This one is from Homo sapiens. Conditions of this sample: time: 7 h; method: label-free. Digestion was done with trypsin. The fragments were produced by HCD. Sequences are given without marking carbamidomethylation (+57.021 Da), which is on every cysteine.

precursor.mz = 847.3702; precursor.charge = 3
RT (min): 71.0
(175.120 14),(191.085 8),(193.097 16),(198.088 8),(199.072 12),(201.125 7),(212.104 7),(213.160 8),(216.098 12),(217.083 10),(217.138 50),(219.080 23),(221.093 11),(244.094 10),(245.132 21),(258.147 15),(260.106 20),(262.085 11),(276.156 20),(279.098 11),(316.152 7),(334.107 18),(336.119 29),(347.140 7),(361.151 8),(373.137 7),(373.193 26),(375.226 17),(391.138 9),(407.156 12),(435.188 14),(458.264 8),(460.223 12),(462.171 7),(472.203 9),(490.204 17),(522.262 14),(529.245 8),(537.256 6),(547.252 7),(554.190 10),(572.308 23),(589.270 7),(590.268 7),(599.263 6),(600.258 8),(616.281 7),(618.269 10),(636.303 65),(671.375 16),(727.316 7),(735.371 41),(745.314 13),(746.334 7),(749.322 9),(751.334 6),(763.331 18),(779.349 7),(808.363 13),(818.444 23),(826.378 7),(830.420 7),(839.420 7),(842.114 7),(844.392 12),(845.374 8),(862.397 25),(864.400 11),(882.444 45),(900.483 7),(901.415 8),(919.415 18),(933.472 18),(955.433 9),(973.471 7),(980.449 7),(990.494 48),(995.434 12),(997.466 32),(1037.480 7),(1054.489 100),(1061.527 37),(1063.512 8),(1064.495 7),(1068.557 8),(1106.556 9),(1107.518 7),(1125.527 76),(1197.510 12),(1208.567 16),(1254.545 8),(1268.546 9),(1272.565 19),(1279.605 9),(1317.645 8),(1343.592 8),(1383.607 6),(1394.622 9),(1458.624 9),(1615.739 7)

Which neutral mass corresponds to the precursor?
2539.089 Da [(m/z − 1.00728) × 3].

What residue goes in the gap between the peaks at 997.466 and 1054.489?
The gap is 57.023, which matches glycine (G), residue mass 57.021.

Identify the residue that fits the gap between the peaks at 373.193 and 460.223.
A gap of 87.030 fits serine (S), residue mass 87.032.

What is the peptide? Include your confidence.
IMQSSSEVGYDAM(ox)AGDFVNM(ox)VEK - 99%

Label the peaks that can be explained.
y2+ 276.156; y3+ 375.226; y4+ 522.262; y5+ 636.303; y6+ 735.371; y7+ 882.444; y8+ 997.466; y9+ 1054.489; y10+ 1125.527; y11+ 1272.565; y12+ 1343.592; y13+ 1458.624; b2+ 245.132; b3+ 373.193; b4+ 460.223; b5+ 547.252; b7+ 763.331; b8+ 862.397; b9+ 919.415; b11+ 1197.510; b12+ 1268.546; y2-H2O+ 258.147; y4-CH4SO+ 458.264; y5-CH4SO+ 572.308; y6-CH4SO+ 671.375; y7-CH4SO+ 818.444; y8-CH4SO+ 933.472; y8-NH3+ 980.449; y9-CH4SO+ 990.494; y10-CH4SO+ 1061.527; y10-H2O+ 1107.518; y11-CH4SO+ 1208.567; y11-H2O+ 1254.545; y12-CH4SO+ 1279.605; y13-CH4SO+ 1394.622; b5-H2O+ 529.245; b6-H2O+ 616.281; b7-H2O+ 745.314; b8-H2O+ 844.392; b8-NH3+ 845.374; b9-H2O+ 901.415; a2+ 217.138; internal-AM(ox)-CO 191.085; internal-GY-CO 193.097; internal-QS-H2O 198.088; internal-SE-H2O 199.072; internal-QS 216.098; internal-SE 217.083; internal-AM(ox) 219.080; internal-GY 221.093; internal-AGD 244.094; internal-MQ 260.106; internal-NM(ox) 262.085; internal-YD 279.098; internal-SEV 316.152; internal-DAM(ox) 334.107; internal-GYD 336.119; internal-MQS 347.140; internal-VNM(ox) 361.151; internal-GYDA 407.156; internal-VGYD 435.188

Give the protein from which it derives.
60 kDa heat shock protein, mitochondrial (HSPD1, P10809), residues 494 to 516.

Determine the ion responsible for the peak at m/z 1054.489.
mz=1054.489; ion=y9+; description=the last 9 residues (GDFVNMVEK), charge 1+

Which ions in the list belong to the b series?
b2, b3, b4, b5, b7, b8, b9, b11 and b12.

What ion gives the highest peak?
Peak m/z 1054.489 -> y9+: the last 9 residues (GDFVNMVEK), charge 1+.